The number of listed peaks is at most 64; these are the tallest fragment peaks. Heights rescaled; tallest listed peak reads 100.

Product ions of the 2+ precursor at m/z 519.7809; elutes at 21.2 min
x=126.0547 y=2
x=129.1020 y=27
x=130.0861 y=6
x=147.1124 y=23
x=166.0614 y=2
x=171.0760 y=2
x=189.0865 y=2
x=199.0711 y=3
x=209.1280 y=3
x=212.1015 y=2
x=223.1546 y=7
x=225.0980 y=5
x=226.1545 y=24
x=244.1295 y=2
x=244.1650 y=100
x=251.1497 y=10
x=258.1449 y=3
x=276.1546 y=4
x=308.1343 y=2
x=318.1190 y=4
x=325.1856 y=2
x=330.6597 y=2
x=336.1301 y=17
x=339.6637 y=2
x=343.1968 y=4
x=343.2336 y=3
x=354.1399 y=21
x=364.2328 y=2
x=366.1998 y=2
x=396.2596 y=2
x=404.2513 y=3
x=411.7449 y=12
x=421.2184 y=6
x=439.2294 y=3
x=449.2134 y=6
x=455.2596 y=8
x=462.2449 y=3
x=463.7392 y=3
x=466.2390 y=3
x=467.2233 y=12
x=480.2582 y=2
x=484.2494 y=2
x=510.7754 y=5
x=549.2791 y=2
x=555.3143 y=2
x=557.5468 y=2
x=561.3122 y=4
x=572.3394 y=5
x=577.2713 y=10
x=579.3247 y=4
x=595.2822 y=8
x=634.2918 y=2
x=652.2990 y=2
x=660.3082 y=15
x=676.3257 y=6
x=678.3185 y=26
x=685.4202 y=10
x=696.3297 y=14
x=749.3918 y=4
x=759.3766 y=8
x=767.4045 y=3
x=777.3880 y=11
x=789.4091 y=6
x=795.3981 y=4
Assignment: ESHIQTVPK
Conf.: 0.99
Precursor mass error: -3.2 ppm; Share of listed intensity explained: 79%
Identified fragments: 244.1650: y2; 129.1020: y1-H2O; 678.3185: b6-H2O; 226.1545: y2-H2O; 147.1124: y1; 354.1399: b3; 336.1301: b3-H2O; 696.3297: b6; 411.7449: y7^2; 467.2233: b4; 777.3880: b7-H2O; 685.4202: y6; 251.1497: int HI; 577.2713: b5-H2O; 455.2596: y8^2; 595.2822: b5; 223.1546: int HI-CO; 449.2134: b4-H2O; 130.0861: y1-NH3; 225.0980: int SH; 510.7754: p-H2O^2; 572.3394: y5; 795.3981: b7; 343.1968: int IQT; 767.4045: a7; 199.0711: b2-H2O; 466.2390: int SHIQ; 439.2294: a4; 343.2336: y3; 480.2582: int HIQT; 189.0865: a2; 555.3143: y5-NH3; 325.1856: int IQT-H2O; 339.6637: b6-H2O^2

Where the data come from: Derived from Marchantia polymorpha. For digestion, trypsin was used. Peptides were fragmented with HCD and the spectra were recorded on Orbitrap Exploris 480.